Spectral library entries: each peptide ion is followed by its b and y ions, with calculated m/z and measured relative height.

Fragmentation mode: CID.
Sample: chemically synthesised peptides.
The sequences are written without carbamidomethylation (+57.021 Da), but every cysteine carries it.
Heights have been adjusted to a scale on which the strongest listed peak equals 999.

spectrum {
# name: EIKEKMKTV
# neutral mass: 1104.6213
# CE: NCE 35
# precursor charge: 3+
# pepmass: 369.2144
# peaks
m/z=118.0863, intensity=65, annotation=y1
m/z=174.1181, intensity=5, annotation=y3(2+)
m/z=186.1181, intensity=6, annotation=b3(2+)
m/z=219.1339, intensity=101, annotation=y2
m/z=239.6383, intensity=289, annotation=y4(2+)
m/z=243.1339, intensity=14, annotation=b2
m/z=303.6858, intensity=215, annotation=y5(2+)
m/z=314.6869, intensity=22, annotation=b5(2+)
m/z=347.2289, intensity=144, annotation=y3
m/z=368.2071, intensity=25, annotation=y6(2+)
m/z=371.2289, intensity=19, annotation=b3
m/z=432.2546, intensity=245, annotation=y7(2+)
m/z=444.2546, intensity=69, annotation=b7(2+)
m/z=478.2694, intensity=196, annotation=y4
m/z=494.7784, intensity=999, annotation=b8(2+)
m/z=500.2715, intensity=15, annotation=b4
m/z=606.3643, intensity=3, annotation=y5
m/z=628.3665, intensity=18, annotation=b5
m/z=759.4069, intensity=8, annotation=b6
}

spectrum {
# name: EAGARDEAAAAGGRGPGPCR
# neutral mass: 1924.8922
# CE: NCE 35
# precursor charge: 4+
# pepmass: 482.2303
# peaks
m/z=168.0784, intensity=1, annotation=y2(2+)
m/z=175.1190, intensity=6, annotation=y1
m/z=201.0870, intensity=11, annotation=b2
m/z=216.6048, intensity=3, annotation=y3(2+)
m/z=243.1270, intensity=2, annotation=b5(2+)
m/z=245.1156, intensity=4, annotation=y4(2+)
m/z=258.1085, intensity=4, annotation=b3
m/z=267.1379, intensity=1, annotation=y7(3+)
m/z=286.1451, intensity=2, annotation=y8(3+)
m/z=293.6419, intensity=4, annotation=y5(2+)
m/z=300.6404, intensity=3, annotation=b6(2+)
m/z=305.1522, intensity=5, annotation=y9(3+)
m/z=322.1527, intensity=7, annotation=y6(2+)
m/z=328.8313, intensity=129, annotation=y10(3+)
m/z=329.1456, intensity=129, annotation=b4
m/z=335.1496, intensity=2, annotation=y2
m/z=352.5103, intensity=257, annotation=y11(3+)
m/z=365.1617, intensity=3, annotation=b7(2+)
m/z=376.1893, intensity=118, annotation=y12(3+)
m/z=399.8684, intensity=28, annotation=y13(3+)
m/z=400.2032, intensity=28, annotation=y7(2+)
m/z=428.7140, intensity=238, annotation=y8(2+)
m/z=432.2024, intensity=8, annotation=y3
m/z=436.1989, intensity=51, annotation=b9(2+)
m/z=442.8826, intensity=8, annotation=y14(3+)
m/z=447.5482, intensity=10, annotation=b15(3+)
m/z=457.2247, intensity=999, annotation=y9(2+)
m/z=471.7174, intensity=83, annotation=b10(2+)
m/z=489.2238, intensity=6, annotation=y4
m/z=492.7433, intensity=805, annotation=y10(2+)
m/z=507.2360, intensity=136, annotation=b11(2+)
m/z=528.2618, intensity=271, annotation=y11(2+)
m/z=531.2573, intensity=6, annotation=b18(3+)
m/z=533.2586, intensity=13, annotation=y16(3+)
m/z=535.7467, intensity=23, annotation=b12(2+)
m/z=563.7803, intensity=133, annotation=y12(2+)
m/z=564.2574, intensity=133, annotation=b13(2+)
m/z=575.9448, intensity=91, annotation=y18(3+)
m/z=586.2766, intensity=14, annotation=y5
m/z=599.2989, intensity=32, annotation=y13(2+)
m/z=599.6238, intensity=32, annotation=y19(3+)
m/z=600.2736, intensity=15, annotation=b6
m/z=642.3080, intensity=6, annotation=b14(2+)
m/z=643.2980, intensity=12, annotation=y6
m/z=663.8202, intensity=5, annotation=y14(2+)
m/z=670.8187, intensity=1, annotation=b15(2+)
m/z=719.3451, intensity=3, annotation=b16(2+)
m/z=721.3337, intensity=2, annotation=y15(2+)
m/z=729.3162, intensity=3, annotation=b7
m/z=747.8558, intensity=3, annotation=b17(2+)
m/z=796.3822, intensity=1, annotation=b18(2+)
m/z=799.3842, intensity=2, annotation=y16(2+)
m/z=799.3992, intensity=2, annotation=y7
m/z=800.3533, intensity=8, annotation=b8
m/z=856.4207, intensity=3, annotation=y8
m/z=863.4135, intensity=1, annotation=y18(2+)
m/z=871.3904, intensity=9, annotation=b9
m/z=942.4276, intensity=4, annotation=b10
m/z=1013.4647, intensity=1, annotation=b11
m/z=1055.5164, intensity=1, annotation=y11
m/z=1326.6332, intensity=1, annotation=y14
}

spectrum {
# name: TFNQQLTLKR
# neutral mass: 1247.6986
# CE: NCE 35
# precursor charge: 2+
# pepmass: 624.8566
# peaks
m/z=175.1190, intensity=9, annotation=y1
m/z=249.1234, intensity=108, annotation=b2
m/z=303.2139, intensity=119, annotation=y2
m/z=363.1663, intensity=21, annotation=b3
m/z=379.7478, intensity=5, annotation=y6(2+)
m/z=416.2980, intensity=162, annotation=y3
m/z=443.7771, intensity=36, annotation=y7(2+)
m/z=491.2249, intensity=68, annotation=b4
m/z=500.7986, intensity=999, annotation=y8(2+)
m/z=517.3456, intensity=411, annotation=y4
m/z=574.3328, intensity=188, annotation=y9(2+)
m/z=619.2834, intensity=6, annotation=b5
m/z=630.4297, intensity=200, annotation=y5
m/z=732.3675, intensity=43, annotation=b6
m/z=758.4883, intensity=399, annotation=y6
m/z=833.4152, intensity=20, annotation=b7
m/z=886.5469, intensity=284, annotation=y7
m/z=946.4993, intensity=42, annotation=b8
m/z=1000.5898, intensity=446, annotation=y8
m/z=1074.5942, intensity=15, annotation=b9
m/z=1147.6582, intensity=6, annotation=y9
}

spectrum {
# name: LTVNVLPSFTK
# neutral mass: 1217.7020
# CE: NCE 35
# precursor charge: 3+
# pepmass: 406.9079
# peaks
m/z=147.1128, intensity=34, annotation=y1
m/z=198.1181, intensity=3, annotation=y3(2+)
m/z=215.1390, intensity=29, annotation=b2
m/z=248.1605, intensity=20, annotation=y2
m/z=290.1605, intensity=67, annotation=y5(2+)
m/z=314.2074, intensity=14, annotation=b3
m/z=346.7025, intensity=28, annotation=y6(2+)
m/z=395.2289, intensity=170, annotation=y3
m/z=396.2367, intensity=21, annotation=y7(2+)
m/z=428.2504, intensity=29, annotation=b4
m/z=453.2582, intensity=11, annotation=y8(2+)
m/z=482.2609, intensity=3, annotation=y4
m/z=502.7924, intensity=75, annotation=y9(2+)
m/z=527.3188, intensity=841, annotation=b5
m/z=553.3162, intensity=26, annotation=y10(2+)
m/z=579.3137, intensity=999, annotation=y5
m/z=640.4028, intensity=32, annotation=b6
m/z=692.3978, intensity=10, annotation=y6
m/z=791.4662, intensity=1, annotation=y7
m/z=905.5091, intensity=1, annotation=y8
}

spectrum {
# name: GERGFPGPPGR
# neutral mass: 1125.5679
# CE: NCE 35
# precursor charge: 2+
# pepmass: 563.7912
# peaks
m/z=175.1190, intensity=51, annotation=y1
m/z=187.0713, intensity=16, annotation=b2
m/z=232.1404, intensity=9, annotation=y2
m/z=242.1373, intensity=4, annotation=y5(2+)
m/z=274.1348, intensity=2, annotation=b5(2+)
m/z=290.6637, intensity=38, annotation=y6(2+)
m/z=322.6612, intensity=10, annotation=b6(2+)
m/z=329.1932, intensity=33, annotation=y3
m/z=343.1725, intensity=131, annotation=b3
m/z=351.1719, intensity=17, annotation=b7(2+)
m/z=364.1979, intensity=14, annotation=y7(2+)
m/z=399.6983, intensity=113, annotation=b8(2+)
m/z=400.1939, intensity=113, annotation=b4
m/z=426.2459, intensity=138, annotation=y4
m/z=448.2247, intensity=49, annotation=b9(2+)
m/z=470.7592, intensity=999, annotation=y9(2+)
m/z=476.7354, intensity=23, annotation=b10(2+)
m/z=483.2674, intensity=117, annotation=y5
m/z=535.2805, intensity=57, annotation=y10(2+)
m/z=547.2623, intensity=413, annotation=b5
m/z=580.3202, intensity=883, annotation=y6
m/z=644.3151, intensity=44, annotation=b6
m/z=701.3365, intensity=330, annotation=b7
m/z=727.3886, intensity=96, annotation=y7
m/z=784.4100, intensity=513, annotation=y8
m/z=798.3893, intensity=78, annotation=b8
m/z=895.4421, intensity=7, annotation=b9
m/z=940.5112, intensity=3, annotation=y9
m/z=952.4636, intensity=164, annotation=b10
}

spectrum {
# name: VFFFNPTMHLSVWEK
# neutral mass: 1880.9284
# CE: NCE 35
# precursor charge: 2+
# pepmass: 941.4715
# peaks
m/z=276.1554, intensity=6, annotation=y2
m/z=394.2125, intensity=107, annotation=b3
m/z=449.7427, intensity=10, annotation=y7(2+)
m/z=462.2347, intensity=166, annotation=y3
m/z=515.2629, intensity=11, annotation=y8(2+)
m/z=541.2809, intensity=29, annotation=b4
m/z=561.2655, intensity=88, annotation=b9(2+)
m/z=561.3031, intensity=88, annotation=y4
m/z=614.3132, intensity=89, annotation=y10(2+)
m/z=648.3351, intensity=151, annotation=y5
m/z=655.3239, intensity=81, annotation=b5
m/z=661.3235, intensity=15, annotation=b11(2+)
m/z=671.3347, intensity=78, annotation=y11(2+)
m/z=710.8577, intensity=27, annotation=b12(2+)
m/z=744.8688, intensity=190, annotation=y12(2+)
m/z=752.3766, intensity=29, annotation=b6
m/z=761.4192, intensity=135, annotation=y6
m/z=818.4030, intensity=563, annotation=y13(2+)
m/z=853.4243, intensity=34, annotation=b7
m/z=868.4187, intensity=99, annotation=b14(2+)
m/z=891.9373, intensity=68, annotation=y14(2+)
m/z=898.4781, intensity=258, annotation=y7
m/z=984.4648, intensity=63, annotation=b8
m/z=1029.5186, intensity=70, annotation=y8
m/z=1121.5237, intensity=74, annotation=b9
m/z=1130.5663, intensity=74, annotation=y9
m/z=1227.6190, intensity=999, annotation=y10
m/z=1234.6078, intensity=97, annotation=b10
m/z=1321.6398, intensity=98, annotation=b11
m/z=1341.6620, intensity=310, annotation=y11
m/z=1420.7083, intensity=173, annotation=b12
m/z=1488.7303, intensity=117, annotation=y12
m/z=1606.7875, intensity=91, annotation=b13
m/z=1635.7988, intensity=34, annotation=y13
m/z=1735.8301, intensity=51, annotation=b14
}

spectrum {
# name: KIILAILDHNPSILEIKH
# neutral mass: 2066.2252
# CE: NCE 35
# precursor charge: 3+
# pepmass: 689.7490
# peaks
m/z=199.1315, intensity=6, annotation=y3(2+)
m/z=242.1863, intensity=33, annotation=b2
m/z=270.1994, intensity=24, annotation=b5(2+)
m/z=284.1717, intensity=30, annotation=y2
m/z=320.1949, intensity=15, annotation=y5(2+)
m/z=355.2704, intensity=42, annotation=b3
m/z=376.7369, intensity=11, annotation=y6(2+)
m/z=383.2835, intensity=34, annotation=b7(2+)
m/z=397.2558, intensity=99, annotation=y3
m/z=420.2529, intensity=31, annotation=y7(2+)
m/z=468.3544, intensity=189, annotation=b4
m/z=509.3264, intensity=197, annotation=b9(2+)
m/z=526.2984, intensity=229, annotation=y4
m/z=539.3915, intensity=136, annotation=b5
m/z=566.3478, intensity=504, annotation=b10(2+)
m/z=594.3302, intensity=240, annotation=y10(2+)
m/z=614.8743, intensity=116, annotation=b11(2+)
m/z=639.3824, intensity=247, annotation=y5
m/z=651.8437, intensity=179, annotation=y11(2+)
m/z=652.4756, intensity=239, annotation=b6
m/z=658.3903, intensity=376, annotation=b12(2+)
m/z=708.3857, intensity=99, annotation=y12(2+)
m/z=714.9323, intensity=171, annotation=b13(2+)
m/z=752.4665, intensity=130, annotation=y6
m/z=764.9277, intensity=115, annotation=y13(2+)
m/z=765.5597, intensity=129, annotation=b7
m/z=771.4743, intensity=229, annotation=b14(2+)
m/z=800.4463, intensity=273, annotation=y14(2+)
m/z=835.9956, intensity=585, annotation=b15(2+)
m/z=839.4985, intensity=97, annotation=y7
m/z=856.9883, intensity=300, annotation=y15(2+)
m/z=880.5866, intensity=160, annotation=b8
m/z=892.5377, intensity=674, annotation=b16(2+)
m/z=913.5303, intensity=910, annotation=y16(2+)
m/z=936.5513, intensity=384, annotation=y8
m/z=956.5851, intensity=609, annotation=b17(2+)
m/z=970.0724, intensity=999, annotation=y17(2+)
m/z=1017.6455, intensity=77, annotation=b9
m/z=1050.5942, intensity=64, annotation=y9
m/z=1131.6885, intensity=79, annotation=b10
m/z=1187.6531, intensity=62, annotation=y10
m/z=1228.7412, intensity=5, annotation=b11
m/z=1302.6801, intensity=21, annotation=y11
m/z=1315.7732, intensity=7, annotation=b12
m/z=1428.8573, intensity=31, annotation=b13
m/z=1541.9414, intensity=10, annotation=b14
m/z=1670.9840, intensity=23, annotation=b15
m/z=1712.9694, intensity=2, annotation=y15
m/z=1784.0680, intensity=16, annotation=b16
}

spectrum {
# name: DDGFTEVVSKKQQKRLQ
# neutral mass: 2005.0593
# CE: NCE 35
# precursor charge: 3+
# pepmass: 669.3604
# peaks
m/z=231.0612, intensity=40, annotation=b2
m/z=260.1605, intensity=7, annotation=y2
m/z=288.0826, intensity=76, annotation=b3
m/z=400.7405, intensity=17, annotation=y6(2+)
m/z=416.2616, intensity=28, annotation=y3
m/z=435.1510, intensity=25, annotation=b4
m/z=464.7880, intensity=39, annotation=y7(2+)
m/z=528.8354, intensity=46, annotation=y8(2+)
m/z=536.1987, intensity=20, annotation=b5
m/z=539.7562, intensity=14, annotation=b10(2+)
m/z=544.3566, intensity=37, annotation=y4
m/z=572.3515, intensity=177, annotation=y9(2+)
m/z=621.8857, intensity=292, annotation=y10(2+)
m/z=665.2413, intensity=1, annotation=b6
m/z=667.8329, intensity=1, annotation=b12(2+)
m/z=671.4199, intensity=31, annotation=y11(2+)
m/z=672.4152, intensity=18, annotation=y5
m/z=735.9412, intensity=363, annotation=y12(2+)
m/z=764.3098, intensity=26, annotation=b7
m/z=786.4650, intensity=999, annotation=y13(2+)
m/z=795.9097, intensity=12, annotation=b14(2+)
m/z=800.4737, intensity=58, annotation=y6
m/z=859.9992, intensity=130, annotation=y14(2+)
m/z=863.3781, intensity=13, annotation=b8
m/z=873.9603, intensity=19, annotation=b15(2+)
m/z=888.5099, intensity=308, annotation=y15(2+)
m/z=928.5687, intensity=31, annotation=y7
m/z=930.5023, intensity=79, annotation=b16(2+)
m/z=946.0234, intensity=13, annotation=y16(2+)
m/z=950.4102, intensity=9, annotation=b9
m/z=1056.6637, intensity=4, annotation=y8
m/z=1078.5051, intensity=5, annotation=b10
m/z=1143.6957, intensity=10, annotation=y9
m/z=1206.6001, intensity=16, annotation=b11
m/z=1242.7640, intensity=2, annotation=y10
m/z=1334.6587, intensity=1, annotation=b12
m/z=1341.8325, intensity=1, annotation=y11
m/z=1462.7173, intensity=1, annotation=b13
}

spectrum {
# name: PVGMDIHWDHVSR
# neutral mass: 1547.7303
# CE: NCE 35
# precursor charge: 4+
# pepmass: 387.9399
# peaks
m/z=131.5791, intensity=1, annotation=y2(2+)
m/z=166.7643, intensity=1, annotation=y4(3+)
m/z=175.1190, intensity=4, annotation=y1
m/z=181.1133, intensity=8, annotation=y3(2+)
m/z=197.1284, intensity=33, annotation=b2
m/z=205.1066, intensity=1, annotation=y5(3+)
m/z=249.6428, intensity=41, annotation=y4(2+)
m/z=254.1499, intensity=5, annotation=b3
m/z=262.1510, intensity=52, annotation=y2
m/z=267.1330, intensity=1, annotation=y6(3+)
m/z=307.1562, intensity=23, annotation=y5(2+)
m/z=312.8193, intensity=87, annotation=y7(3+)
m/z=350.5140, intensity=999, annotation=y8(3+)
m/z=361.2194, intensity=58, annotation=y3
m/z=375.6838, intensity=19, annotation=b7(2+)
m/z=396.8467, intensity=28, annotation=b10(3+)
m/z=400.1959, intensity=95, annotation=y6(2+)
m/z=429.8695, intensity=8, annotation=b11(3+)
m/z=432.5365, intensity=16, annotation=y10(3+)
m/z=451.5437, intensity=384, annotation=y11(3+)
m/z=468.7234, intensity=112, annotation=b8(2+)
m/z=468.7254, intensity=112, annotation=y7(2+)
m/z=484.5665, intensity=124, annotation=y12(3+)
m/z=498.2783, intensity=10, annotation=y4
m/z=500.2173, intensity=273, annotation=b5
m/z=525.2674, intensity=19, annotation=y8(2+)
m/z=526.2369, intensity=18, annotation=b9(2+)
m/z=582.7809, intensity=91, annotation=y9(2+)
m/z=594.7664, intensity=27, annotation=b10(2+)
m/z=613.3014, intensity=13, annotation=b6
m/z=613.3052, intensity=13, annotation=y5
m/z=644.3006, intensity=2, annotation=b11(2+)
m/z=648.3011, intensity=22, annotation=y10(2+)
m/z=676.8118, intensity=24, annotation=y11(2+)
m/z=726.3461, intensity=1, annotation=y12(2+)
m/z=750.3604, intensity=1, annotation=b7
m/z=799.3846, intensity=5, annotation=y6
m/z=936.4396, intensity=1, annotation=b8
m/z=936.4435, intensity=1, annotation=y7
m/z=1049.5276, intensity=1, annotation=y8
m/z=1051.4666, intensity=1, annotation=b9
}